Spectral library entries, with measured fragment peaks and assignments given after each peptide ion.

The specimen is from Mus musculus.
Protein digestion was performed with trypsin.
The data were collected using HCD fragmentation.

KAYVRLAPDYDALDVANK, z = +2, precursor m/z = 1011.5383
(110.072 89)
(129.103 1000) y(1)-H2O
(130.087 138) y(1)-NH3
(136.076 126) imm. Y
(147.113 276) y(1)
(209.092 162)
(213.087 92) internal PD
(226.119 336)
(244.130 285) y(2)-NH3
(261.156 612) y(2)
(297.155 90)
(300.156 90) internal DAL
(315.166 104) y(3)-NH3
(332.193 525) y(3)
(431.262 338) y(4)
(491.178 145) internal PDYD
(546.288 145) y(5)
(618.372 144) b(5)
(646.836 250) b(11) 2+
(647.340 262) b(11) 2+ 13C
(660.826 197)
(668.358 112)
(682.354 336) b(12) 2+
(730.411 124) y(7)
(739.398 98)
(774.500 151) a(7)
(790.326 159)
(796.409 326) b(14) 2+
(796.912 488) b(14) 2+ 13C
(802.494 378) b(7)
(846.444 110)
(1003.034 110) p-NH3 2+
(1014.575 359) b(9)
(1292.664 319) b(11)
(1363.704 101) b(12)
(1449.796 95)
(1591.814 338) b(14)
(1592.816 486) b(14) 13C
(1691.885 112)
(1762.925 99)
Posterior probability: 99%

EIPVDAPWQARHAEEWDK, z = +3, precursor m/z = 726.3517
(102.055 120) a(1)
(110.072 89) imm. H
(120.081 85)
(129.066 134)
(129.102 525) y(1)-H2O
(130.065 96)
(130.086 302) y(1)-NH3
(136.076 138)
(147.113 399) y(1)
(159.092 175) imm. W
(169.133 1000) internal PV-CO
(170.117 98)
(185.165 71)
(197.128 445) internal PV
(215.139 926) a(2)
(225.123 72) b(2)-H2O
(243.134 79) b(2)
(246.181 83)
(262.139 185) y(2)
(284.139 72) internal PW
(312.155 607) internal PVD
(383.192 151) internal PVDA
(412.199 72) internal PWQ
(448.219 145) y(3)
(553.262 72)
(577.261 94) y(4)
(646.298 69)
(703.814 71)
(704.316 89)
(768.360 69) y(12)-NH3 2+
(772.429 146)
(776.867 388) y(12) 2+
(796.843 82)
(812.386 380) y(13) 2+
(839.394 77)
(869.899 428) y(14) 2+
(871.500 158)
(876.415 74)
(919.432 153) y(15) 2+
(967.959 112) y(16) 2+
Posterior probability: 99%

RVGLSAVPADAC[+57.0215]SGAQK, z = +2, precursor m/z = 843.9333
(101.071 121) imm. Q
(129.102 371) y(1)-H2O
(130.086 193) y(1)-NH3
(133.043 188) imm. C(cam)
(147.113 400) y(1)
(239.150 111) b(2)-NH3
(240.134 97)
(246.181 104)
(257.161 182) y(2)-H2O
(258.145 332) y(2)-NH3
(268.165 86) internal AVP
(275.171 154) y(2)
(284.124 266) internal PAD
(286.176 122)
(302.135 127)
(314.171 93)
(339.202 136) internal AVPA
(346.208 128) y(3)
(355.161 160) internal PADA
(357.213 101) internal VGLS
(359.265 117)
(373.173 99)
(403.229 152) y(4)
(415.219 89)
(468.245 246)
(486.256 519)
(490.263 169) y(5)
(556.356 99) a(6)
(581.327 115)
(584.351 178) b(6)
(599.340 165)
(638.398 87)
(655.425 469) a(7)
(683.420 1000) b(7)
(721.329 177) y(7)
(966.537 688) b(10)
(1004.444 324) y(10)
(1037.572 269) b(11)
(1384.700 153) a(15)
(1412.693 186) b(15)
Posterior probability: 99%